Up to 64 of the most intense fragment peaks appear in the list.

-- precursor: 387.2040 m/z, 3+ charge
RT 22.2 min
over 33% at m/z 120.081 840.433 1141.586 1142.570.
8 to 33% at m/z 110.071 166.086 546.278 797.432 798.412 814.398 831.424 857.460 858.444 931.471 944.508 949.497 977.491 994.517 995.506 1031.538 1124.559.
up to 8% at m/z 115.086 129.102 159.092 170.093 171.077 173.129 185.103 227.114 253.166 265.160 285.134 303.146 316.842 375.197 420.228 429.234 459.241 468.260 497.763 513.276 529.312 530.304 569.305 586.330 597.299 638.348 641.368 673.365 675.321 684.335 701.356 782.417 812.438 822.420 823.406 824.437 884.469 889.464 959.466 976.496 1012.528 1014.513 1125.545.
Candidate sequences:
  QSIRESRHF: 99%
Molecular formula: C49H78N18O15; Calculated mass: 1158.5894 Da; Explained intensity: 44%; Bond coverage: 8 of 8; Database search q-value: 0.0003; Observed mass: 1158.590 Da; Stretches of unproven order: none
Explained peaks: H immonium (110.07); F immonium (120.08); y1 (166.09); y2-H2O (285.13); y2 (303.15); b7-H2O^2+ (420.23); b7^2+ (429.23); b4-NH3 (468.26); b8^2+ (497.76); y4 (546.28); b5-NH3 (597.30); a6 (673.37); y5 (675.32); b6-NH3 (684.34); b6 (701.36); y6-NH3 (814.40); y6 (831.42); b7-NH3 (840.43); b7 (857.46); y7 (944.51); b8-NH3 (977.49); b8 (994.52); y8-NH3 (1014.51); y8 (1031.54)

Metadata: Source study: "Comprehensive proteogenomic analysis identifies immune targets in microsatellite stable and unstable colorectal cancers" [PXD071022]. The analysed material came from Homo sapiens. Sample details: material: primary tumor tissue (colon); clinical group: colorectal adenocarcinoma; extract: HLA class I peptides (W6/32 immunoprecipitation). The peptides went into the measurement without being digested by a protease. MS used: Orbitrap Ascend.